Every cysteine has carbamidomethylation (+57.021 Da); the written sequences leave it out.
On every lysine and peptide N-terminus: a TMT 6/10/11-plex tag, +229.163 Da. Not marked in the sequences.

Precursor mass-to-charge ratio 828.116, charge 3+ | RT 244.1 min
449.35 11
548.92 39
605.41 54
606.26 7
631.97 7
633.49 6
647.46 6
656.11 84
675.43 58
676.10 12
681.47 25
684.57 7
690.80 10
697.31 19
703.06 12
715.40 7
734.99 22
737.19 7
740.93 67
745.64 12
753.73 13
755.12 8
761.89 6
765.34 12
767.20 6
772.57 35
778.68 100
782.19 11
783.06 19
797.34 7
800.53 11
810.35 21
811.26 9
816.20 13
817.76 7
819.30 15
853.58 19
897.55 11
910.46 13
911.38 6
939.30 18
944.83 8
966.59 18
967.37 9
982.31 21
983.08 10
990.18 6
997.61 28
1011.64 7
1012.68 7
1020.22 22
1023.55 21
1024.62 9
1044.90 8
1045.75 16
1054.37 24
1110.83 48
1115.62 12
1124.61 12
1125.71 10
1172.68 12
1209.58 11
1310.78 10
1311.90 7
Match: TPEIQVQALTGPNQGITEILM (prob. 90%)
Mods: only the fixed ones | Elemental formula: C106[13C]4H185N26[15N]O35S | Bond coverage: 8 of 20 | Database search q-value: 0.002 | Precursor neutral mass: 2481.326 Da | Residues whose order the peaks leave open: T1-V6, Q7-A8, P12-I16, T17-E18, L20-M21
Ions assigned:
  656.11 b10++
  675.43 b11-H2O++
  605.41 b9++
  1110.83 b19++
  548.92 b8++
  997.61 a7
  1054.37 b18++
  939.30 b16++
  1172.68 y11
  1115.62 y10
  897.55 b6
  1209.58 b9
  1310.78 b10
  1311.90 b10 isotope
  684.57 b11++

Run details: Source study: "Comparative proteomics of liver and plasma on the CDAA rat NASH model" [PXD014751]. The material is from Rattus norvegicus. Experimental condition: strain: Han Wistar (RjHan:WI); time: 12 weeks on diet; diet: CDAA and CSAA animals mixed in one TMT plex. The proteins were cleaved with trypsin. Fragmentation was carried out by CID, with Orbitrap Fusion Lumos as the instrument. Fragment m/z values are accurate only to about 0.5.